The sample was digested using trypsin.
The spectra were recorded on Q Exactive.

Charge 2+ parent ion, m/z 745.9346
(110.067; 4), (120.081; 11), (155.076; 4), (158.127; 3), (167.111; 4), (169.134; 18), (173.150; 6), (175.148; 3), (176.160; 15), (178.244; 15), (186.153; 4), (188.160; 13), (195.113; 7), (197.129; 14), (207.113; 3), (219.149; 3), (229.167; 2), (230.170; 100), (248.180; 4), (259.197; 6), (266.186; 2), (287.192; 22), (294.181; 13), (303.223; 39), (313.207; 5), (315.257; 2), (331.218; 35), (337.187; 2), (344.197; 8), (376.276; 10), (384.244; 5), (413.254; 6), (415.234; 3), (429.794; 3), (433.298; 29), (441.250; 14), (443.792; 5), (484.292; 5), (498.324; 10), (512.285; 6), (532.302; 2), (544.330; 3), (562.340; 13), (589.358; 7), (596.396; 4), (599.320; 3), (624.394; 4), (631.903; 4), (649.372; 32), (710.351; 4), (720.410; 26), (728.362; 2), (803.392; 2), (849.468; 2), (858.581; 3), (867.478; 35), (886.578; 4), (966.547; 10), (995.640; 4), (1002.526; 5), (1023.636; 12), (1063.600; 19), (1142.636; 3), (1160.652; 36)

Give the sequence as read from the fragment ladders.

The 2+ precursor ion, m/z 745.9346, has neutral mass 1489.855 Da.

Stepping through the y ions from the C-terminus, beginning from water plus a proton (19.018):
y1 376.276: +357.258 = K(+229.16)
y2 433.298: +57.022 = G
y3 562.340: +129.042 = E
y4 649.372: +87.032 = S
y5 720.410: +71.038 = A
y6 867.478: +147.068 = F
y7 966.547: +99.069 = V
y8 1063.600: +97.053 = P
y9 1160.652: +97.052 = P
Between the last y ion and the whole peptide (MH+): 330.21 = T with the terminal +229.16

The b series is read from the N-terminus and starts from a proton (1.007):
b1 331.218: +330.211 = T with the terminal +229.16
b? 624.394: +293.176 = a gap (could be H + R, in either order)

Match: (tmt)-TPPVFASEGK(tmt), calculated mass 1489.855 Da.

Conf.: confident, 99%
Matched peaks:
mz,ion
120.081,imm(F)
169.134,int(PV-CO)
195.113,int(PP)
197.129,int(PV)
230.170,intact tag
294.181,int(PPV)
303.223,a1
331.218,b1
344.197,int(PVF)
376.276,y1
415.234,int(PVFA)
433.298,y2
441.250,int(PPVF)
512.285,int(PPVFA)
532.302,y8²⁺
544.330,y3-H2O
562.340,y3
596.396,a4
599.320,int(PPVFAS)
624.394,b4
649.372,y4
720.410,y5
849.468,y6-H2O
867.478,y6
966.547,y7
1063.600,y8
1142.636,y9-H2O
1160.652,y9